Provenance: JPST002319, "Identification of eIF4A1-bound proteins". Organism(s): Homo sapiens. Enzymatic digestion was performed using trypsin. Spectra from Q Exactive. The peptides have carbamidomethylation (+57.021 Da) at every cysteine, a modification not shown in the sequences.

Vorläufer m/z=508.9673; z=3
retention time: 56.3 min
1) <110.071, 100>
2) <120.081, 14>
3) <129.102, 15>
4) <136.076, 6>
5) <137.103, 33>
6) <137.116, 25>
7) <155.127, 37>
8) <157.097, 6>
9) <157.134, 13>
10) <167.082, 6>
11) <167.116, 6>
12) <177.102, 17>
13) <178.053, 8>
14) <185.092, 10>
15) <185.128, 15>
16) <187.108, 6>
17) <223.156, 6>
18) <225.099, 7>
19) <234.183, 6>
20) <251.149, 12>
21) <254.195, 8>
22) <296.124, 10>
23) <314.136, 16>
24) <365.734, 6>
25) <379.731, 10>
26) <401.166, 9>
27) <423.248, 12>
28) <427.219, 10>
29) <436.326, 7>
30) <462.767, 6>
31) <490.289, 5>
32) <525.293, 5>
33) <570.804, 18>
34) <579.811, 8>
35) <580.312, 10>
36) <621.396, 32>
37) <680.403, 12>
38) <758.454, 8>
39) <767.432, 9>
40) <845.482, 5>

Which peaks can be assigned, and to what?
imm(H) 110.071
y1-H2O 137.116
y1 155.127
int SP-CO 157.097
int SP-H2O 167.082
int SP 185.092
int LH-CO 223.156
int HS 225.099
int LH 251.149
y2 254.195
int PSE-H2O 296.124
int PSE 314.136
b6²⁺ 379.731
int SPSE 401.166
b7²⁺ 423.248
int PSEI 427.219
b8-H2O²⁺ 462.767
b10-H2O²⁺ 570.804
b10²⁺ 579.811
b10²⁺ iso1 580.312
b5 621.396
y6 680.403
b6 758.454
y7 767.432
b7 845.482

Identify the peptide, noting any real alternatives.
R(+10.01)LIDLHSPSEIVK(+8.01) (0.99)

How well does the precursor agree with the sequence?
The expected m/z is 508.9670, making the error +0.7 ppm.

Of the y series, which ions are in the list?
y1, y2, y6 and y7.